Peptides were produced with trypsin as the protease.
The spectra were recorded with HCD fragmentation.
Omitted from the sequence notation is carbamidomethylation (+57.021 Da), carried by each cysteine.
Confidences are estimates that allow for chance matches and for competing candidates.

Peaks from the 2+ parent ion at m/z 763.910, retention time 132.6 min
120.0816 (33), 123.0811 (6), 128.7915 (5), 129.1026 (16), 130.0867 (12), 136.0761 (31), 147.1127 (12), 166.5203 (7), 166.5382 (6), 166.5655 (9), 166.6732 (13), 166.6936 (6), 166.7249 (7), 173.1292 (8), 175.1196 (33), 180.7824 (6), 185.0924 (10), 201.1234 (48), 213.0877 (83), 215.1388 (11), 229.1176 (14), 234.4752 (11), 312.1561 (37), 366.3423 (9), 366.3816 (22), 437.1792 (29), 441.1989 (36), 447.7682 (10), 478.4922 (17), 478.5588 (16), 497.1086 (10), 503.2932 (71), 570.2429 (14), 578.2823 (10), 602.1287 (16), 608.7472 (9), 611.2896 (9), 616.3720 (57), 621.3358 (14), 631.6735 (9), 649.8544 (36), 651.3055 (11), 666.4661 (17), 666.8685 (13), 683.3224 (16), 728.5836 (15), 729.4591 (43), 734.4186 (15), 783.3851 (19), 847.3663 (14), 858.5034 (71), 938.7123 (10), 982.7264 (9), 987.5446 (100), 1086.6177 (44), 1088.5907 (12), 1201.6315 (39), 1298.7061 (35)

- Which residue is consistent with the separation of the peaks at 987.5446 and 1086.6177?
  The step is 99.0731; valine (V) has residue mass 99.0684 and matches it.

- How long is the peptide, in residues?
  The peptide is 13 residues long.

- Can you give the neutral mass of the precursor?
  1525.805 Da, from (m/z − 1.00728) × 2.

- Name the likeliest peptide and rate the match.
  DLPDVQ[+0.9840]ELITQVR (99%)

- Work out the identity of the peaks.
  y1+ = 175.1196 | int PD-CO = 185.0924 | a2+ = 201.1234 | int PD = 213.0877 | int IT = 215.1388 | b2+ = 229.1176 | int PDV = 312.1561 | b4+ = 441.1989 | y4+ = 503.2932 | int PDVQ[+0.9840]E = 570.2429 | y5+ = 616.3720 | y11++ = 649.8544 | b6-H2O+ = 651.3055 | int PDVQ[+0.9840]EL = 683.3224 | y6+ = 729.4591 | y7+ = 858.5034 | y8+ = 987.5446 | y9+ = 1086.6177 | y10+ = 1201.6315 | y11+ = 1298.7061

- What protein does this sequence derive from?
  Signal recognition particle subunit SRP68 (SRP68, Q9UHB9), residues 509 to 521.